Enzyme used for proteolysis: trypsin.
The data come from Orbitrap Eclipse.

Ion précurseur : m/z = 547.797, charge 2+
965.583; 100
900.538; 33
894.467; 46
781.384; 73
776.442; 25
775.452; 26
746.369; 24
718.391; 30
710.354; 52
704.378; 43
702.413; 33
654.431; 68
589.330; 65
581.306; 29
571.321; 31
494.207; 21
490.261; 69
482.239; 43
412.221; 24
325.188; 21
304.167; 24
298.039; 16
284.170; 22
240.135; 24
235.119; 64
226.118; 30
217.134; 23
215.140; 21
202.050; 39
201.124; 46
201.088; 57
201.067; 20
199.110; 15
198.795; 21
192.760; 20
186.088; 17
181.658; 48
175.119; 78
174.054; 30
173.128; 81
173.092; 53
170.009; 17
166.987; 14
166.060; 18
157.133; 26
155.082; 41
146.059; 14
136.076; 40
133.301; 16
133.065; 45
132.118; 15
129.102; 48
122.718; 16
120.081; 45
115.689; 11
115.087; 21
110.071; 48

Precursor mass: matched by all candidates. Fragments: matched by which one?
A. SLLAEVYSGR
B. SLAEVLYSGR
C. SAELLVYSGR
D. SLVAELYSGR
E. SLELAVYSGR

Best fit: A
b and y ion matches: 7 for A, 5 for B, 3 for C, 4 for D and 5 for E.

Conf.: 99%
Labelled peaks: 136.076 is imm Y, 173.128 is a2, 175.119 is y1, 201.124 is b2, 482.239 is y4, 581.306 is y5, 710.354 is y6, 781.384 is y7, 894.467 is y8